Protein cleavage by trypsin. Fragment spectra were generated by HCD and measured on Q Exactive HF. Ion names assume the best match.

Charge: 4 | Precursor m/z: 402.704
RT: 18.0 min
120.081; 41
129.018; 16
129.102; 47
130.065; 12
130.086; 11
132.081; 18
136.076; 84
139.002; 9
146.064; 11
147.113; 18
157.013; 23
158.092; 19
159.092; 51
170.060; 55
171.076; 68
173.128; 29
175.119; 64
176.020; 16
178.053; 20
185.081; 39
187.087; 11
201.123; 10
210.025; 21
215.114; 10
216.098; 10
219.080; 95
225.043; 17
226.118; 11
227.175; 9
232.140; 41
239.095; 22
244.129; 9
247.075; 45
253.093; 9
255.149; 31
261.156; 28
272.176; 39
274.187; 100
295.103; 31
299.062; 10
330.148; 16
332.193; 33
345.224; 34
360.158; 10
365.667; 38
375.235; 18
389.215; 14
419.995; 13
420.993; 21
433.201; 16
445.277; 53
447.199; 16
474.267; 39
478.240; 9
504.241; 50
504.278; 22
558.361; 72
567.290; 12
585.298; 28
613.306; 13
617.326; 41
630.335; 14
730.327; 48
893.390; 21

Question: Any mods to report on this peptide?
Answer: Nope.

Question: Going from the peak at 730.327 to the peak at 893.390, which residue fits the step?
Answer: Observed difference: 163.063. Matching residue: tyrosine (Y). Residue mass: 163.063.

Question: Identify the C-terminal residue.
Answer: Arginine (R)

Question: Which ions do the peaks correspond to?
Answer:
175.12 y1 +R
232.14 y2 +G
345.22 y3 +L
474.27 y4 +E
253.09 b2 +DH
330.15 b6^2
730.33 b7 +A
365.67 b7^2
893.39 b8 +Y
447.20 b8^2
158.09 y1-NH3
215.11 y2-NH3
585.30 y5-NH3
226.12 int. TAA-H2O
244.13 int. TAA
478.24 int. PHTAA
136.08 imm Y

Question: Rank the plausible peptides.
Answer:
* DHPHTAAYLQELGR (prob. 99%)